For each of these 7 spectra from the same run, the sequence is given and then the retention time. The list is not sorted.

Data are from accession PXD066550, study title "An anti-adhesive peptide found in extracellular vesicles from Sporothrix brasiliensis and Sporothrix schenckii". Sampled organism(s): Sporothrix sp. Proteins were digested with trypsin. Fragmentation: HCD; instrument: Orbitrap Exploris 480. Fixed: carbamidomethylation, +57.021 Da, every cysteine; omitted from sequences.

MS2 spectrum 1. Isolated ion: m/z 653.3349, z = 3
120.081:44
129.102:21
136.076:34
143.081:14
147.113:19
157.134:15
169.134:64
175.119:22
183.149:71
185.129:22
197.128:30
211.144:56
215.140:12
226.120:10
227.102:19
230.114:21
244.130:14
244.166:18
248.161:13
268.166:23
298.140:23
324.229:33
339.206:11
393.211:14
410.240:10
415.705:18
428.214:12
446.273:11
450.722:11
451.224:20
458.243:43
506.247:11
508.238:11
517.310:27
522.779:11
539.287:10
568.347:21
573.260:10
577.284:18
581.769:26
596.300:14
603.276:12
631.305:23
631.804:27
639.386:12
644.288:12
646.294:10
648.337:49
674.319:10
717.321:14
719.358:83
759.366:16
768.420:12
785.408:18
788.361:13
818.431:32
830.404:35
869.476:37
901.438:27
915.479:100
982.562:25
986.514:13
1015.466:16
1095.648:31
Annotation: 129.102 -> y_1-H2O | 136.076 -> imm Y | 147.113 -> y_1 | 157.134 -> a_2 | 185.129 -> b_2 | 248.161 -> y_2 | 268.166 -> internal APV | 298.140 -> internal PEA | 410.240 -> internal PVAAA | 458.243 -> y_9++ | 506.247 -> y_4 | 508.238 -> b_5-NH3 | 539.287 -> internal PVAAAE | 577.284 -> y_5 | 596.300 -> b_6 | 603.276 -> internal PEAYAA | 719.358 -> y_7 | 759.366 -> b_7 | 818.431 -> y_8 | 830.404 -> b_8 | 901.438 -> b_9 | 915.479 -> y_9 | 986.514 -> y_10
Ranking:
1) IANPEAYAAAAPVAAAEETK, probability 99%
RT (min): 66.9

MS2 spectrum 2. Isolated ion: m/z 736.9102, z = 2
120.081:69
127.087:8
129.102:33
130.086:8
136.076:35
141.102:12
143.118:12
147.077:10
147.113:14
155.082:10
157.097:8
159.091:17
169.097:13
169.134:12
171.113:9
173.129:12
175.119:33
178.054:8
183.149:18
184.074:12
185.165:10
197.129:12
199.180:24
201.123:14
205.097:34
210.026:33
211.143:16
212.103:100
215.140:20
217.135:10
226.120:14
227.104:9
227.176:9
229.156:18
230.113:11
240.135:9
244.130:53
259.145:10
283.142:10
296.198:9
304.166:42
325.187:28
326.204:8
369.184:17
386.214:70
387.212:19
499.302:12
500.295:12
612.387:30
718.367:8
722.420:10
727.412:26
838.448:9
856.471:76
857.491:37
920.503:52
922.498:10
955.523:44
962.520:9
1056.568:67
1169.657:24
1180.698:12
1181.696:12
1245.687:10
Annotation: 120.081 -> imm F | 175.119 -> y_1 | 205.097 -> b_2 | 212.103 -> internal PGG | 304.166 -> b_3 | 325.187 -> internal IPGG | 369.184 -> y_4-NH3 | 386.214 -> y_4 | 499.302 -> y_5 | 500.295 -> b_5-H2O | 612.387 -> y_6 | 727.412 -> y_7 | 838.448 -> y_8-H2O | 955.523 -> y_9 | 1056.568 -> y_10 | 1169.657 -> y_11
Ranking:
1) FGVLTVEDLIPGGR, probability 99%
RT (min): 92.7

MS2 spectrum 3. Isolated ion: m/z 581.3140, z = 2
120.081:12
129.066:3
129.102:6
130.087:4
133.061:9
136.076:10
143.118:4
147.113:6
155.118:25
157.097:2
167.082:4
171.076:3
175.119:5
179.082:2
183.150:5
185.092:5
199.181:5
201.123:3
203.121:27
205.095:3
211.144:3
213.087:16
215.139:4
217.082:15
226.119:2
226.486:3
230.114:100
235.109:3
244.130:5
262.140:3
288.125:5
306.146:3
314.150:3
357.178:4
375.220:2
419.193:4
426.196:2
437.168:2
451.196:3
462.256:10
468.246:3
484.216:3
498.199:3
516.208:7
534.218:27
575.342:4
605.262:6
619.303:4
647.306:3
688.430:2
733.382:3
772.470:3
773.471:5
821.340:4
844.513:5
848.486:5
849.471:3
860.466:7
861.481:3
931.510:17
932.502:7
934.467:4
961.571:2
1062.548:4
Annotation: 129.102 -> y_1-H2O | 130.087 -> y_1-NH3 | 147.113 -> y_1 | 203.121 -> a_2 | 244.130 -> y_2-H2O | 262.140 -> y_2 | 375.220 -> y_3 | 462.256 -> y_4 | 575.342 -> y_5 | 688.430 -> y_6 | 860.466 -> y_8 | 931.510 -> y_9 | 1062.548 -> y_10
Ranking:
1) VMAGDIISIDK, probability 99%
RT (min): 61.5

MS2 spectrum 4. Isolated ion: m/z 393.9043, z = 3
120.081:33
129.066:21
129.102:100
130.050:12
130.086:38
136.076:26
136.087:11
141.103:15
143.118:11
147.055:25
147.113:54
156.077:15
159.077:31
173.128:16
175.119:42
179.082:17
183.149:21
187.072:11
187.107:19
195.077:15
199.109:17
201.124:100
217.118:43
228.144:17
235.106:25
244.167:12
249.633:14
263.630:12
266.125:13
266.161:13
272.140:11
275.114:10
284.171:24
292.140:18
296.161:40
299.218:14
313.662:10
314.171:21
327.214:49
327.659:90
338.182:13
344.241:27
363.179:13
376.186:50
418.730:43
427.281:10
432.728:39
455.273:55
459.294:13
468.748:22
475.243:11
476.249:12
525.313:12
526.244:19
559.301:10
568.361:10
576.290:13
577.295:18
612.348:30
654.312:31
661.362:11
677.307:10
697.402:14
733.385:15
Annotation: 129.102 -> y_1-H2O | 130.086 -> y_1-NH3 | 147.113 -> y_1 | 228.144 -> b_2 | 266.161 -> y_2-H2O | 284.171 -> y_2 | 299.218 -> a_3 | 327.214 -> b_3 | 418.730 -> y_7-NH3++ | 455.273 -> b_4 | 525.313 -> y_4 | 568.361 -> b_5 | 612.348 -> y_5
Ranking:
1) RAVQLSLQHK, probability 99%
RT (min): 22.6

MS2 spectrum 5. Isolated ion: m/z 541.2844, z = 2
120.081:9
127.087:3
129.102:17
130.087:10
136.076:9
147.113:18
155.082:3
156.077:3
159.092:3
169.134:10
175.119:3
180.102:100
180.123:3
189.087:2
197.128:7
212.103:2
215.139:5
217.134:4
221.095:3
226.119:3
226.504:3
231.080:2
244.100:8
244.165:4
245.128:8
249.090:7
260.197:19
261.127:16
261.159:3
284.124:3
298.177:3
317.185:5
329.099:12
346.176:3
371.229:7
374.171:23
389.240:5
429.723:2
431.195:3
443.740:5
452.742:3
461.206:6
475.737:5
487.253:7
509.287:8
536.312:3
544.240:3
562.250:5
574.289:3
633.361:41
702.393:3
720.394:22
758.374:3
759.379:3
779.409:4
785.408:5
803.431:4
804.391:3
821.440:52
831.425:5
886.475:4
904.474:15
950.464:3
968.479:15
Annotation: 120.081 -> imm F | 129.102 -> y_1-H2O | 130.087 -> y_1-NH3 | 147.113 -> y_1 | 189.087 -> internal TS | 197.128 -> b_2-CH4SO | 217.134 -> internal PF-CO | 221.095 -> internal M[Oxidation]T-CO | 231.080 -> internal M[Oxidation]T-H2O | 245.128 -> internal PF | 249.090 -> internal M[Oxidation]T | 260.197 -> y_2 | 261.127 -> b_2 | 298.177 -> b_3-CH4SO | 317.185 -> y_5++ | 371.229 -> y_3-H2O | 374.171 -> internal PFE | 389.240 -> y_3 | 431.195 -> b_4-H2O | 461.206 -> internal SPFE | 475.737 -> y_8-H2O++ | 487.253 -> internal PFEL | 509.287 -> precursor-CH4SO++ | 536.312 -> y_4 | 633.361 -> y_5 | 720.394 -> y_6 | 758.374 -> b_7-CH4SO | 803.431 -> y_7-H2O | 821.440 -> y_7 | 904.474 -> y_8-CH4SO | 950.464 -> y_8-H2O | 968.479 -> y_8
Ranking:
1) IM[Oxidation]TSPFELK, probability 99%
RT (min): 56.5

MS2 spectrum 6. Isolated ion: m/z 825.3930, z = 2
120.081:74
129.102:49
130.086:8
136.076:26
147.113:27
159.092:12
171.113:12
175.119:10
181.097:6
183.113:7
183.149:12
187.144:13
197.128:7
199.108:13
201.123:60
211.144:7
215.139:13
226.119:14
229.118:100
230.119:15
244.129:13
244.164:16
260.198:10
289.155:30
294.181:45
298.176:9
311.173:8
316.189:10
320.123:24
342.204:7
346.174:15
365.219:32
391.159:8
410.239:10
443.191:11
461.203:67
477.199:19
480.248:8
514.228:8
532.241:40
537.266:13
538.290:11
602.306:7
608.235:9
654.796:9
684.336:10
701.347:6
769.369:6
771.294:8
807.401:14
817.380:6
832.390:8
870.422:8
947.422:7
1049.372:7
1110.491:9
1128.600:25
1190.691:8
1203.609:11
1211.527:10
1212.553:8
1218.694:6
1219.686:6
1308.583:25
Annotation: 136.076 -> imm Y | 201.123 -> a_2 | 229.118 -> b_2 | 260.198 -> y_2 | 342.204 -> b_3 | 477.199 -> internal PTYD | 538.290 -> y_4 | 654.796 -> y_10++ | 701.347 -> y_5 | 832.390 -> y_6 | 947.422 -> y_7 | 1110.491 -> y_8 | 1211.527 -> y_9 | 1308.583 -> y_10
Ranking:
1) VELPTYDMYYDKL, probability 99%
RT (min): 89.4

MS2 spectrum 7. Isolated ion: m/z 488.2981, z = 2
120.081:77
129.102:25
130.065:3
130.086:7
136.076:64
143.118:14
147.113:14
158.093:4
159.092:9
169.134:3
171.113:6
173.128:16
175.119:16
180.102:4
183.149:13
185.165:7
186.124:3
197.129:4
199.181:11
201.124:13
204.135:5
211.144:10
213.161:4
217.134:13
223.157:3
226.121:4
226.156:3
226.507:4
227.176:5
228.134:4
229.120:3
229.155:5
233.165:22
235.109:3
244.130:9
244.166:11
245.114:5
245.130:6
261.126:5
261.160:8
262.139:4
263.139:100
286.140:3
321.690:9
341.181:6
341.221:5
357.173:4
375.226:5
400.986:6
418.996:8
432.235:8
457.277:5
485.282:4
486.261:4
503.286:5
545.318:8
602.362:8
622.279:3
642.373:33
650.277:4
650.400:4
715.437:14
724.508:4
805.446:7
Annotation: 120.081 -> imm F | 129.102 -> y_1-H2O | 130.086 -> y_1-NH3 | 147.113 -> y_1 | 233.165 -> a_2 | 244.130 -> y_2-H2O | 245.114 -> y_2-NH3 | 261.160 -> b_2 | 262.139 -> y_2 | 341.221 -> internal LVQ | 375.226 -> y_3 | 486.261 -> y_4-NH3 | 503.286 -> y_4 | 602.362 -> y_5 | 715.437 -> y_6
Ranking:
1) FLLVQLDK, probability 99%
RT (min): 74.6